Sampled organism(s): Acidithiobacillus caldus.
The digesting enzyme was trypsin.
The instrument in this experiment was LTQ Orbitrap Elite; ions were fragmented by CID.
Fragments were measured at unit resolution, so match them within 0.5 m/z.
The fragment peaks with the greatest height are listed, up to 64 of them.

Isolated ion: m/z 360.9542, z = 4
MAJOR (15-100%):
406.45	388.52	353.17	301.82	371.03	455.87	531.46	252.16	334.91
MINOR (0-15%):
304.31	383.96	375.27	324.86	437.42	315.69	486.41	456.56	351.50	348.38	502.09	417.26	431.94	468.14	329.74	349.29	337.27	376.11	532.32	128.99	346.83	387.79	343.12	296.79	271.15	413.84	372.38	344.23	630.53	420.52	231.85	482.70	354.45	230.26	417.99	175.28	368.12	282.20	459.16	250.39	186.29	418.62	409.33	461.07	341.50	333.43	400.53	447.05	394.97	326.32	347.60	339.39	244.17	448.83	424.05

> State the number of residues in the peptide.
12 residues long.

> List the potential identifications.
MHYVVANRVPVR
Estimated probability: 99%

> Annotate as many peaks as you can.
304.31: y8+++ | 353.17: y3-H2O | 371.03: y3 | 406.45: y7++ | 431.94: b3 | 437.42: y11+++ | 455.87: y8++

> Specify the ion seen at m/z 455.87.
m/z 455.87 is due to y8++, that is, the last 8 residues (VANRVPVR), charge 2+.

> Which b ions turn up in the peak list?
b3.